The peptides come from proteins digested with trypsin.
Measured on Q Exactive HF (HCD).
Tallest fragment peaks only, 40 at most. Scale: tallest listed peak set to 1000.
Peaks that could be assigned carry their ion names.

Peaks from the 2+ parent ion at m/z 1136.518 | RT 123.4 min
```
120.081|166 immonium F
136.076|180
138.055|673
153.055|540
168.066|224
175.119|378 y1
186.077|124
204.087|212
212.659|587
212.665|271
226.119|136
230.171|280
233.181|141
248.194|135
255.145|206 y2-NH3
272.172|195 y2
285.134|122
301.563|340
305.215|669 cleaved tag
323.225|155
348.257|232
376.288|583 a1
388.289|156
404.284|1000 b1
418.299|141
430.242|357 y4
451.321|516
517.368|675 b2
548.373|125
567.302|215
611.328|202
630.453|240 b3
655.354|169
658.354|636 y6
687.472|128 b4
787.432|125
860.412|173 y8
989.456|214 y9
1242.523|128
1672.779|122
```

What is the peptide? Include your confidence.
(tmtpro)-VLLGFS(ph)S(ph)DESDVEASPR [0.90]

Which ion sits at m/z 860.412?
Ion y8 is the peak at m/z 860.412: the last 8 residues (SDVEASPR), charge 1+.

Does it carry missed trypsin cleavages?
None present.

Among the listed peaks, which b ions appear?
b1, b2, b3 and b4.

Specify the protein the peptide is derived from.
Inner nuclear membrane protein Man1 (Lemd3, Q9WU40), residues 131 to 147.